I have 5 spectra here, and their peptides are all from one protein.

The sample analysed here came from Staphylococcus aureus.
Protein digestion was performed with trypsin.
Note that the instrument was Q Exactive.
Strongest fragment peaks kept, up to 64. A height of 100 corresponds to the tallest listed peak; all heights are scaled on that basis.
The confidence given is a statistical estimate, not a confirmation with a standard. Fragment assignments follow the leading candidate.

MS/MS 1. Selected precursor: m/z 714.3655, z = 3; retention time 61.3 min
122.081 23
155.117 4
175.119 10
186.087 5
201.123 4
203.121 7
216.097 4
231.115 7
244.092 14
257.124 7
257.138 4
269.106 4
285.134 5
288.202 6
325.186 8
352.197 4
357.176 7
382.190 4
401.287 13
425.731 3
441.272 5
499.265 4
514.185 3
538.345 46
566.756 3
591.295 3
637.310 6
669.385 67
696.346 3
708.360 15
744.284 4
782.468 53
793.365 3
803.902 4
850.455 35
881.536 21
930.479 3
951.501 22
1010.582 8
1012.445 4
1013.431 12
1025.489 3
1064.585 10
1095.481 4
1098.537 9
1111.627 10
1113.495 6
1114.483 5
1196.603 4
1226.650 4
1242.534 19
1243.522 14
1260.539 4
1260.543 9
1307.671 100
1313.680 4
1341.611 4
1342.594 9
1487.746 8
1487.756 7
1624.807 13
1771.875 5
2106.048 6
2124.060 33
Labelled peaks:
y5 669.385
y6 782.468
y4 538.345
y7 881.536
b12-H2O 1242.534
prec-H2O+++ 708.360
b12-NH3 1243.522
y14 1624.807
y3 401.287
b10-NH3 1013.431
y1 175.119
y9 1111.627
b13-NH3 1342.594
b12 1260.543
y8 1010.582
b3 257.124
y13 1487.756
y2 288.202
b6-NH3 637.310
b11-H2O 1113.495
b2 186.087
b11-NH3 1114.483
y15 1771.875
y7++ 441.272
int(FH) 285.134
int(IMH) 382.190
int(MH) 269.106
b10-H2O 1012.445
y11 1313.680
y10 1226.650
y14-H2O++ 803.902
b5-H2O 499.265
b4-H2O 352.197
b13-H2O 1341.611
int(FH-CO) 257.138
b15-H2O++ 793.365
Peptide: QGAIFHSSSDTEVIMHLIR
ID confidence: confident
Next best: nothing close

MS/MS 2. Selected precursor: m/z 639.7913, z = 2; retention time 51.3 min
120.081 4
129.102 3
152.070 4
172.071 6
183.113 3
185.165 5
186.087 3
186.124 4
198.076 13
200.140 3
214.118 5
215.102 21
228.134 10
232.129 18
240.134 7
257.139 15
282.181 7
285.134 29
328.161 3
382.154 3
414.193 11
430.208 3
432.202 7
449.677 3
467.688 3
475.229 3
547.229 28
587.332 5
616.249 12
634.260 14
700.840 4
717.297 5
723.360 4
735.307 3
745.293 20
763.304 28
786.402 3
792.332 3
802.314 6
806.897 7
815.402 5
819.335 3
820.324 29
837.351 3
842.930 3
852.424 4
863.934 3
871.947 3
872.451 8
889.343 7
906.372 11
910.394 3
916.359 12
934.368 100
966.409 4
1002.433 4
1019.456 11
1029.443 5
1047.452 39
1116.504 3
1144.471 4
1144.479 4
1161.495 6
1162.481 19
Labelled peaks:
b8 934.368
b9 1047.452
b7 820.324
b2 285.134
b4 547.229
b6 763.304
y2-NH3 215.102
b6-H2O 745.293
y2 232.129
a2 257.139
b5 634.260
b8-H2O 916.359
b5-H2O 616.249
a9 1019.456
a8 906.372
b3-H2O 414.193
int(NL) 228.134
b3 432.202
b7-H2O 802.314
int(GN) 172.071
b10 1161.495
b9-H2O 1029.443
y2-H2O 214.118
immonium F 120.081
b10-NH3 1144.471
a7 792.332
int(NL-CO) 200.140
a6 735.307
b8++ 467.688
b6++ 382.154
Peptide: HFFDSEGNLNV
ID confidence: confident
Next best: nothing close

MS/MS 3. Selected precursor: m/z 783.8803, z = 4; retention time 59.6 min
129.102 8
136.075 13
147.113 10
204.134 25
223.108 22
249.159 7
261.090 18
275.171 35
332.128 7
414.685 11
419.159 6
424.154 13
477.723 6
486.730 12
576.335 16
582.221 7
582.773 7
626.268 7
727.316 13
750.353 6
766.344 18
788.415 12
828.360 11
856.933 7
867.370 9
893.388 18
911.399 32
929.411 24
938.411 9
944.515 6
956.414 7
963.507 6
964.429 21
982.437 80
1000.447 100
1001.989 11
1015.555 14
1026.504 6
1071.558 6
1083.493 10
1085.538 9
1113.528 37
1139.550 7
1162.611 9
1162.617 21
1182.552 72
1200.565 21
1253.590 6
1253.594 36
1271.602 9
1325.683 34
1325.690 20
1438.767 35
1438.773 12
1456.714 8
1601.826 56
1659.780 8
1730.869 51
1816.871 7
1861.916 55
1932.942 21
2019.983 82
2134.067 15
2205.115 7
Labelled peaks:
b9 1000.447
y18 2019.983
b9-H2O 982.437
b11-H2O 1182.552
y14 1601.826
y16 1861.916
y15 1730.869
b10 1113.528
y3 275.171
y13 1438.767
y12 1325.683
b8-H2O 911.399
y2 204.134
b8 929.411
a2 223.108
b11 1200.565
y17 1932.942
y11 1162.617
b14++ 766.344
int(ME) 261.090
y6 576.335
y10 1015.555
immonium Y 136.075
b6 727.316
int(MEY) 424.154
y8 788.415
y18-NH3++ 1001.989
b7++ 414.685
b7 828.360
y1 147.113
b12 1271.602
a10 1085.538
y1-H2O 129.102
b5 626.268
int(AME) 332.128
y15-H2O++ 856.933
b12-H2O 1253.590
int(SAME) 419.159
y9 944.515
Peptide: SYTHHTTTAISAMEYIYFARPDSTIAGK
ID confidence: confident
Next best: nothing close

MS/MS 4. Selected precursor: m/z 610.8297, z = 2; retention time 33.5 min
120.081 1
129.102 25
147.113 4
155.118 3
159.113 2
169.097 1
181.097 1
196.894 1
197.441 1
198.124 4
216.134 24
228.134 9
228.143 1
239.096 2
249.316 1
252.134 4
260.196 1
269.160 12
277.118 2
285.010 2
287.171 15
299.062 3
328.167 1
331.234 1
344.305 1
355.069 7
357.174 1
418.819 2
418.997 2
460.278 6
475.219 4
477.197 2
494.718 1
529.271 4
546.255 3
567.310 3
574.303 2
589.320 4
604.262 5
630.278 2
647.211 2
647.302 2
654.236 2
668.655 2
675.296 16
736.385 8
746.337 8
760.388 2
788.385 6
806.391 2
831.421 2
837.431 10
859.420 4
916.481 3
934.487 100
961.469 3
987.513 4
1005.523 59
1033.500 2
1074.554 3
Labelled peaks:
y8 934.487
y9 1005.523
y1-H2O 129.102
b2 216.134
int(PTFEEA) 675.296
b3 287.171
b3-H2O 269.160
y7 837.431
y6 736.385
y4 460.278
int(PTFEE) 604.262
y5 589.320
b2-H2O 198.124
int(PTFE) 475.219
y9-H2O 987.513
y1 147.113
y8-H2O 916.481
y10++ 567.310
b9 961.469
b10 1074.554
int(FEEA) 477.197
int(FE) 277.118
int(AP) 169.097
y3 331.234
y2 260.196
immonium F 120.081
Peptide: SKAPTFEEALK
ID confidence: confident
Next best: nothing close

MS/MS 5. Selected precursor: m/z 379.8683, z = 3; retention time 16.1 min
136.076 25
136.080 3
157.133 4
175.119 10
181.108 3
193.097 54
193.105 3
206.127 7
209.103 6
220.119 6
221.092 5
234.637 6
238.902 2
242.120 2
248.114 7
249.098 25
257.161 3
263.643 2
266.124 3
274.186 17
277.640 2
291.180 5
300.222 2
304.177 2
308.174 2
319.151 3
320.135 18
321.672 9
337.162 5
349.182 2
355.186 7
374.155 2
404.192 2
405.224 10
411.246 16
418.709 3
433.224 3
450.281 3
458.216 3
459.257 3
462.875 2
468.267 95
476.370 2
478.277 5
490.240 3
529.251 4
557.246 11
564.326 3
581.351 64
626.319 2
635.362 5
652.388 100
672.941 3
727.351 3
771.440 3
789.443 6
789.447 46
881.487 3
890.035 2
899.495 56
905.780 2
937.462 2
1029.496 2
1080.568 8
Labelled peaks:
y6 652.388
y4 468.267
y5 581.351
a2 193.097
y7 789.447
immonium Y 136.076
y2 274.186
y3 411.246
b5 557.246
y1 175.119
y9 1080.568
y3++ 206.127
int(HA) 209.103
y4++ 234.637
y6-NH3 635.362
int(QHA) 337.162
y5++ 291.180
b2 221.092
a5 529.251
y5-NH3 564.326
y2-NH3 257.161
b7 727.351
int(QH) 266.124
y8++ 459.257
int(HA-CO) 181.108
int(IGH) 308.174
Peptide: GYQHAIGHVR
ID confidence: confident
Next best: nothing close

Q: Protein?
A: Amidophosphoribosyltransferase (purF, P65831).

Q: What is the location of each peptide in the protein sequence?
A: GYQHAIGHVR (74-83), QGAIFHSSSDTEVIMHLIR (128-146), SKAPTFEEALK (148-158), SYTHHTTTAISAMEYIYFARPDSTIAGK (237-264), HFFDSEGNLNV (484-494).

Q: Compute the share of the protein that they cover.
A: 79 of 494 residues covered (16%).